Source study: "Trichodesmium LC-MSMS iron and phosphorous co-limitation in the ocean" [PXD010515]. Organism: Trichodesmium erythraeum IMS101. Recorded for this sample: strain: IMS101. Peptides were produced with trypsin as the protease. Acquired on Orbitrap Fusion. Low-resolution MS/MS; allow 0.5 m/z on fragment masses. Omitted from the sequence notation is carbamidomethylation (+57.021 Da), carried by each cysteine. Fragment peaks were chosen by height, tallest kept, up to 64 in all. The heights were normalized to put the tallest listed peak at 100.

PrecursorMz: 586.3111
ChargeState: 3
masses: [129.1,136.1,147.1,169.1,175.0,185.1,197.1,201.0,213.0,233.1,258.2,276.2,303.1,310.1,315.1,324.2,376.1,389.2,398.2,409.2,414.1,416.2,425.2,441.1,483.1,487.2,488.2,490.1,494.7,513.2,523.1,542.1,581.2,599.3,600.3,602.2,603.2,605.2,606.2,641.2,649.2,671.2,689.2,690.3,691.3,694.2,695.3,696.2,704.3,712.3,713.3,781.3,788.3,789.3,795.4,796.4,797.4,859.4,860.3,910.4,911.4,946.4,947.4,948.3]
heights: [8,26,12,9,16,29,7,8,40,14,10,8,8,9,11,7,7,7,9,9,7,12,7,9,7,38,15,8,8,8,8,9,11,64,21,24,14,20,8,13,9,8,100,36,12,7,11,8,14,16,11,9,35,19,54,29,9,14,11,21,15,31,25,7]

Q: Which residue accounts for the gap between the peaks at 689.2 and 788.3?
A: With a residue mass of 99.1, valine (V) matches the gap of 99.1.

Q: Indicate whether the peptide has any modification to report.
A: No, none.

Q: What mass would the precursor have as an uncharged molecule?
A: 1755.911 Da [(m/z − 1.00728) × 3].

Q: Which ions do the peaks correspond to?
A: 175.0: y1, 185.1: a2, 213.0: b2, 303.1: y2, 398.2: b4, 416.2: y3, 487.2: y4, 488.2: y4 iso1, 523.1: y10 2+, 602.2: y5, 641.2: b6, 689.2: y6, 690.3: y6 iso1, 694.2: b7-H2O, 695.3: b7-NH3, 712.3: b7, 788.3: y7, 789.3: y7 iso1, 859.4: y8, 946.4: y9

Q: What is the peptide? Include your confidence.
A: VIGQNEAVSAVSDAIQR (confident, 99%)

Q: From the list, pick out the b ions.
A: b2, b4, b6 and b7.

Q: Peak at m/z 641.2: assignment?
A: m/z 641.2 is b6: the first 6 residues (VIGQNE), charge 1+.